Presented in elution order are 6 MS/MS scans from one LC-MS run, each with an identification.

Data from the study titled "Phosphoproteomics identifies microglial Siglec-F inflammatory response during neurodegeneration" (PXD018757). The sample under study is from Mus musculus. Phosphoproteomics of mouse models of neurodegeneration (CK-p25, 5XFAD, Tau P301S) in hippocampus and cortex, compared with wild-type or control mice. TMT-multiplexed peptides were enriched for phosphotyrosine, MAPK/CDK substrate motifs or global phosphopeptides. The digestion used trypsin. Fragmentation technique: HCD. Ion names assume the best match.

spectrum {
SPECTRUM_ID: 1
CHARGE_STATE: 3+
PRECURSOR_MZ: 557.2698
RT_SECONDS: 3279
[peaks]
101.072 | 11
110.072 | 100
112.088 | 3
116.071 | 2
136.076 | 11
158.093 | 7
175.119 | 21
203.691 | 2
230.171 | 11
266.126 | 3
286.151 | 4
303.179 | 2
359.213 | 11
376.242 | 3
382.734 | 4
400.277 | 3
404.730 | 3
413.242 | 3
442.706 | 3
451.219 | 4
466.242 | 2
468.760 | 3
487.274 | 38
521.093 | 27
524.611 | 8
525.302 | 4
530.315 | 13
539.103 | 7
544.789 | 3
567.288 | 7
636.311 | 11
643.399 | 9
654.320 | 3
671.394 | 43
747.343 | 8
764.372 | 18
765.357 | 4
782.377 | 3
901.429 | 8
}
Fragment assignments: 175.119 -> y1 +R | 303.179 -> y2 +Q | 466.242 -> y3 +Y | 567.288 -> y4 +T | 359.213 -> b1 +(+229.16)-E | 487.274 -> b2 +Q | 671.394 -> b4 +AL | 404.730 -> b5(2+) +H | 468.760 -> b6(2+) +Q | 158.093 -> y1-NH3 | 286.151 -> y2-NH3 | 636.311 -> y5-H3PO4 | 764.372 -> y6-H3PO4 | 901.429 -> y7-H3PO4 | 451.219 -> y7-H3PO4(2+) | 530.315 -> a3 | 643.399 -> a4 | 524.611 -> prec-H3PO4(3+) | 266.126 -> int. HQ | 101.072 -> Imm-Q | 110.072 -> Imm-H | 112.088 -> Imm-R-NH3 | 136.076 -> Imm-Y | 230.171 -> whole tag
Sequences that fit: {"(+229.16)-EQALHQS(+79.97)TYQR": "95%"}
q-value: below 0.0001; Neutral mass: 1668.788 Da; Order not fixed by the main ion series: A3-L4

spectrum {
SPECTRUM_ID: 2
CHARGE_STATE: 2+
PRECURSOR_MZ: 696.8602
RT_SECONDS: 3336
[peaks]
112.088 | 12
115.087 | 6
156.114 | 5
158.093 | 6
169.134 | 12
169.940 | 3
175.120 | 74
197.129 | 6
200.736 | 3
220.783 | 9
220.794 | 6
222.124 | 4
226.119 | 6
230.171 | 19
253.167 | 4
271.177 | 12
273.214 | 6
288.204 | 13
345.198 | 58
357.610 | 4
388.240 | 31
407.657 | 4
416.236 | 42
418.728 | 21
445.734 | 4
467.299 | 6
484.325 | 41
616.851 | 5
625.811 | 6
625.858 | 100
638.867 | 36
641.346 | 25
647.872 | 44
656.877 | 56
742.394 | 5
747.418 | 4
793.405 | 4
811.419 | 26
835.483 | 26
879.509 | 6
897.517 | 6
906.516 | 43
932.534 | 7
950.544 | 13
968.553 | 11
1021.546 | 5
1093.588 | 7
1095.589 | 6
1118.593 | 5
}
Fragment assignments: 175.120 -> y1 +R | 288.204 -> y2 +L | 484.325 -> y4 +PV | 345.198 -> b1 +(+229.16)-D | 416.236 -> b2 +A | 641.346 -> b4 +PQ | 742.394 -> b5 +T | 158.093 -> y1-NH3 | 271.177 -> y2-NH3 | 467.299 -> y4-NH3 | 879.509 -> y8-H3PO4 | 950.544 -> y9-H3PO4 | 811.419 -> b6-H3PO4 | 388.240 -> a2 | 647.872 -> prec-H3PO4(2+) | 169.134 -> int. PV-CO | 197.129 -> int. PV | 226.119 -> int. PQ | 112.088 -> Imm-R-NH3 | 230.171 -> whole tag
Sequences that fit: {"(+229.16)-DAPQTS(+79.97)PVLR": "99%"}
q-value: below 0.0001; Neutral mass: 1391.706 Da; Order not fixed by the main ion series: P3-Q4, P7-V8

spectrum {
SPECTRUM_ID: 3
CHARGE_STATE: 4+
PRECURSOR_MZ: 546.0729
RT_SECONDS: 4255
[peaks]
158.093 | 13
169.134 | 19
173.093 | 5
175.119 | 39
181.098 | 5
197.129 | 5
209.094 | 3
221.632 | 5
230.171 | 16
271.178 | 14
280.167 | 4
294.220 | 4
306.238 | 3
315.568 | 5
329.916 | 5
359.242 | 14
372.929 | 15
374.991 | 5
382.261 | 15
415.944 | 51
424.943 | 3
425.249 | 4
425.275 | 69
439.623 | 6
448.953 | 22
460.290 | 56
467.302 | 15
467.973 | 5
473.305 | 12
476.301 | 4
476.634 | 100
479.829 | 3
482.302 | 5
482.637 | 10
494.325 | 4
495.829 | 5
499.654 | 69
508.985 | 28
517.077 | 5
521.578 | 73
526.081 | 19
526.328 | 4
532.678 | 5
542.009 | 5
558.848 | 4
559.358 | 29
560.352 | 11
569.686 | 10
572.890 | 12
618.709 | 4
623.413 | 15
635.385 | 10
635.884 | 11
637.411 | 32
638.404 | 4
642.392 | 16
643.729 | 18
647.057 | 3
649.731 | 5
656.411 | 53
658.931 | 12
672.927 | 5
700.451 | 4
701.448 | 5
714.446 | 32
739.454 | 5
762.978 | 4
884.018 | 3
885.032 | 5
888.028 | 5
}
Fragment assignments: 175.119 -> y1 +R | 359.242 -> y3 +AL | 460.290 -> y4 +T | 559.358 -> y5 +V | 656.411 -> y6 +P | 294.220 -> b1(2+) +(+229.16)-K(+229.16) | 315.568 -> b2(3+) +K(+229.16) | 572.890 -> b4(2+) +AE | 382.261 -> b4(3+) | 637.411 -> b5(2+) +E | 425.275 -> b5(3+) | 672.927 -> b6(2+) +A | 448.953 -> b6(3+) | 158.093 -> y1-NH3 | 271.178 -> y2-NH3 | 638.404 -> y6-H2O | 739.454 -> y7-H3PO4 | 714.446 -> b7-H3PO4(2+) | 762.978 -> b8-H3PO4(2+) | 521.578 -> prec-H3PO4(4+) | 169.134 -> int. PV-CO | 173.093 -> int. TA | 197.129 -> int. PV | 482.302 -> int. PVTAL | 230.171 -> whole tag
Sequences that fit: {"(+229.16)-K(+229.16)K(+229.16)AEEAT(+79.97)PVTALR": "99%"}
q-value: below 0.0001; Neutral mass: 2180.262 Da; Order not fixed by the main ion series: A3-E4, A11-L12

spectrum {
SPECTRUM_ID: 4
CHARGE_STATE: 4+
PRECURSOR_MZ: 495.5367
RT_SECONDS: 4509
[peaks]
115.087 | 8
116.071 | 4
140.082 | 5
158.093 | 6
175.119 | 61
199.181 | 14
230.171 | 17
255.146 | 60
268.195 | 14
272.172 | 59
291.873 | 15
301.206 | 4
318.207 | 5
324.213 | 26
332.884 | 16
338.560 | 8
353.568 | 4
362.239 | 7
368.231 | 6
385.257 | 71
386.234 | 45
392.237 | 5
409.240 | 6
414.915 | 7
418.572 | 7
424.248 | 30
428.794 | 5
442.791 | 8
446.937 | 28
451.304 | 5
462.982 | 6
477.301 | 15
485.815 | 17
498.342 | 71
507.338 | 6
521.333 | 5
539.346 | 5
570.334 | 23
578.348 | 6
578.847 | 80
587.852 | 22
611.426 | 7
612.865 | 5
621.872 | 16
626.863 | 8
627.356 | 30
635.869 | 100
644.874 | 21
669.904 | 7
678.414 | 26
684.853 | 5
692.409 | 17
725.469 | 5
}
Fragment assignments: 175.119 -> y1 +R | 272.172 -> y2 +P | 385.257 -> y3 +L | 498.342 -> y4 +I | 611.426 -> y5 +L | 725.469 -> y6 +N | 451.304 -> b4(2+) | 301.206 -> b4(3+) | 684.853 -> b8(2+) | 158.093 -> y1-NH3 | 255.146 -> y2-NH3 | 368.231 -> y3-NH3 | 442.791 -> b4-NH3(2+) | 485.815 -> b5-H3PO4(2+) | 521.333 -> b6-H3PO4(2+) | 578.847 -> b7-H3PO4(2+) | 635.869 -> b8-H3PO4(2+) | 692.409 -> b9-H3PO4(2+) | 230.171 -> whole tag
Sequences that fit: {"(+229.16)-K(+229.16)RSAS(+79.97)ADNLILPR": "85%", "(+229.16)-K(+229.16)RS(+79.97)ASADNLILPR": "10%"}
Localization is not certain.
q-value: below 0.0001; Neutral mass: 1978.118 Da; Order not fixed by the main ion series: K1-A4, S5-D7

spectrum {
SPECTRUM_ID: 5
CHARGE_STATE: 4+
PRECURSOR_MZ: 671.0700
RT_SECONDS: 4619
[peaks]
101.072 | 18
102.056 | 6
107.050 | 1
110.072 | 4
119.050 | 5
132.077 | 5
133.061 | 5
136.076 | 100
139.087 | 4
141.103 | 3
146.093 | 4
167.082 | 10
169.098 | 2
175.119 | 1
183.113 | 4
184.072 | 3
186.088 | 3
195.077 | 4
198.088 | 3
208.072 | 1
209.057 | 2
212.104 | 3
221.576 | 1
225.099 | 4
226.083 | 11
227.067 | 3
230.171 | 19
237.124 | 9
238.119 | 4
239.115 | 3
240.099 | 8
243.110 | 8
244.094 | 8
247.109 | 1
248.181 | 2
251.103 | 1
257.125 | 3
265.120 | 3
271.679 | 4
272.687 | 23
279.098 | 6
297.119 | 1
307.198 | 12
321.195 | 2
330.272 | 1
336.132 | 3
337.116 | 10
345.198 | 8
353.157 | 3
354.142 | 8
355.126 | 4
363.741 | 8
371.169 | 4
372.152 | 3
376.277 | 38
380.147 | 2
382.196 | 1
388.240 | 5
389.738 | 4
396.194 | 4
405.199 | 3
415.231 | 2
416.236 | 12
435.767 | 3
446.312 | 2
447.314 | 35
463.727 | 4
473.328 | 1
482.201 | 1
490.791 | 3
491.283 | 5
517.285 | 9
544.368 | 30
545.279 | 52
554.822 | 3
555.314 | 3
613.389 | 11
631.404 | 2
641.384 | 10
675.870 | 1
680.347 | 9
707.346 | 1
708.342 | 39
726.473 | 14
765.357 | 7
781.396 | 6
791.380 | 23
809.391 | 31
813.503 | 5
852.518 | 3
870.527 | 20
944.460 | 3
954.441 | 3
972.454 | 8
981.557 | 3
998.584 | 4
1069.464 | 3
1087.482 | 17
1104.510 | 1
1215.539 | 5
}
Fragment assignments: 376.277 -> y1 +K(+229.16) | 447.314 -> y2 +A | 544.368 -> y3 +P | 272.687 -> y3(2+) | 345.198 -> b1 +(+229.16)-D | 416.236 -> b2 +A | 545.279 -> b3 +E | 708.342 -> b4 +Y | 809.391 -> b5 +T | 972.454 -> b6 +Y | 1087.482 -> b7 +D | 1215.539 -> b8 +Q | 613.389 -> y4-H3PO4 | 307.198 -> y4-H3PO4(2+) | 726.473 -> y5-H3PO4 | 363.741 -> y5-H3PO4(2+) | 813.503 -> y6-H3PO4 | 870.527 -> y7-H3PO4 | 435.767 -> y7-H3PO4(2+) | 998.584 -> y8-H3PO4 | 791.380 -> b5-H2O | 954.441 -> b6-H2O | 1069.464 -> b7-H2O | 388.240 -> a2 | 517.285 -> a3 | 680.347 -> a4 | 781.396 -> a5 | 944.460 -> a6 | 141.103 -> int. PA-CO | 169.098 -> int. PA | 186.088 -> int. QG | 237.124 -> int. YT-CO | 243.110 -> int. QN | 244.094 -> int. DQ | 247.109 -> int. YT-H2O | 251.103 -> int. YD-CO | 257.125 -> int. QQ | 265.120 -> int. YT | 279.098 -> int. YD | 371.169 -> int. QQN | 372.152 -> int. DQQ | 380.147 -> int. TYD | 101.072 -> Imm-Q | 102.056 -> Imm-E | 136.076 -> Imm-Y | 230.171 -> whole tag
Sequences that fit: {"(+229.16)-DAEYTYDQQNQQGSLS(+79.97)PAK(+229.16)": "99%"}
Neutral mass: 2680.251 Da; Order not fixed by the main ion series: Q9-S16

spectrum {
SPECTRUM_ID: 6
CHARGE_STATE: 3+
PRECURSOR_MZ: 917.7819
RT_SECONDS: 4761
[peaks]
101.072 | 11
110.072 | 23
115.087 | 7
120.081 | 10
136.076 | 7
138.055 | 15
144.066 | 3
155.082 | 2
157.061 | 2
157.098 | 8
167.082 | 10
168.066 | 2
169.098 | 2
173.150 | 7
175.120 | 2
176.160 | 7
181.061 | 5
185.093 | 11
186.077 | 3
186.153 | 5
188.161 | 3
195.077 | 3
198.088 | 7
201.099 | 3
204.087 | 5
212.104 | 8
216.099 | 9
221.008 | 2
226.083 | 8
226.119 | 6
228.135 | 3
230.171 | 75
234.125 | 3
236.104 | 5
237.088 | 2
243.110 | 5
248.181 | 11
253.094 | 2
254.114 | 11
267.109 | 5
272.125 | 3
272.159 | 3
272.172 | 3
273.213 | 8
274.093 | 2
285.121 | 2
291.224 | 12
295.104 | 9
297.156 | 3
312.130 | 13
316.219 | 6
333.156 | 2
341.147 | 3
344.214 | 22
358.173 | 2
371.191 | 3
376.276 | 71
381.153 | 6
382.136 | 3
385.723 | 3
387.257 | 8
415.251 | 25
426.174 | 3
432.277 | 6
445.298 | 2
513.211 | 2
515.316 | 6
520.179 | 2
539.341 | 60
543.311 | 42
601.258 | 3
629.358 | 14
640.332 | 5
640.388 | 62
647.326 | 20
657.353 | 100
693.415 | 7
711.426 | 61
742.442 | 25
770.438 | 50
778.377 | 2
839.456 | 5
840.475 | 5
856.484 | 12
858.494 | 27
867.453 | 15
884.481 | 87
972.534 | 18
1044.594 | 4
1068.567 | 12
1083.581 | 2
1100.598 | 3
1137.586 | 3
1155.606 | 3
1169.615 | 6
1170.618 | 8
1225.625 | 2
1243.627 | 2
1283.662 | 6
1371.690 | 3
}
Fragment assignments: 376.276 -> y1 +K(+229.16) | 539.341 -> y2 +Y | 640.388 -> y3 +T | 711.426 -> y4 +A | 858.494 -> y5 +F | 972.534 -> y6 +N | 1100.598 -> y7 +Q | 344.214 -> b1 +(+229.16)-N | 415.251 -> b2 +A | 543.311 -> b3 +Q | 657.353 -> b4 +N | 770.438 -> b5 +I | 884.481 -> b6 +N | 1068.567 -> b8 +PS | 1155.606 -> b9 +S | 693.415 -> y4-H2O | 1169.615 -> y8-H3PO4 | 1283.662 -> y9-H3PO4 | 640.332 -> b4-NH3 | 867.453 -> b6-NH3 | 1137.586 -> b9-H2O | 316.219 -> a1 | 387.257 -> a2 | 515.316 -> a3 | 629.358 -> a4 | 742.442 -> a5 | 856.484 -> a6 | 157.098 -> int. PS-CO | 167.082 -> int. PS-H2O | 185.093 -> int. PS | 198.088 -> int. SQ-H2O | 212.104 -> int. NP | 216.099 -> int. SQ | 228.135 -> int. NI | 243.110 -> int. QN | 254.114 -> int. PSS-H2O | 272.125 -> int. PSS | 333.156 -> int. NFA | 601.258 -> int. PSSSQN | 101.072 -> Imm-Q | 120.081 -> Imm-F | 136.076 -> Imm-Y | 230.171 -> whole tag | 1170.618 -> y8-H3PO4 isotope
Sequences that fit: {"(+229.16)-NAQNINPSSSQNS(+79.97)QNFATYK(+229.16)": "95%"}
Neutral mass: 2750.324 Da; Order not fixed by the main ion series: P7-S8, S10-S13